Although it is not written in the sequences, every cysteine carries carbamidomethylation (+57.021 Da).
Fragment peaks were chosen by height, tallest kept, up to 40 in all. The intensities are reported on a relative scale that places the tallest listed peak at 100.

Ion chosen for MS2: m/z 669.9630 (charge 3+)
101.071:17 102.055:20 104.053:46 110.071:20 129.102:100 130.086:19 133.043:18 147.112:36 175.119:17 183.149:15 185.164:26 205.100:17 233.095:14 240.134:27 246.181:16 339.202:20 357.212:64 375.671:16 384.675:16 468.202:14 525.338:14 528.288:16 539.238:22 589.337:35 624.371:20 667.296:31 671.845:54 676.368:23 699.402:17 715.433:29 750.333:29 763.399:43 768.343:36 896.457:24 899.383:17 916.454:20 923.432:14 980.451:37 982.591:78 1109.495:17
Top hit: AMHQAQTMEGCSSPM[Oxidation]VVK
Reliability: high, 99%
Lower-ranked matches: -
Chemical formula: C80H134N24O28S4
Share of listed intensity explained: 65%
Taxon: Homo sapiens
Stretches of unproven order: A1-Q4, P14-V16
Interpreted peaks:
147.112,y_1
246.181,y_2
589.337,y_5
676.368,y_6
763.399,y_7
923.432,y_8
980.451,y_9
1109.495,y_10
468.202,b_4
539.238,b_5
667.296,b_6
768.343,b_7
384.675,b_7++
899.383,b_8
129.102,y_1-H2O
130.086,y_1-NH3
525.338,y_5-CH4SO
699.402,y_7-CH4SO
916.454,y_9-CH4SO
750.333,b_7-H2O
375.671,b_7-H2O++
205.100,TM-CO internal
233.095,TM internal
101.071,immonium Q
102.055,immonium E
104.053,immonium M
110.071,immonium H
133.043,immonium C(cam)

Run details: Organism: Homo sapiens. Conditions of this sample: method: strong cation exchange fractionation; extract: strong cation exchange peptide fraction; fraction: SCX fraction 5. Digestion was done with trypsin. Method used for fragmentation: HCD.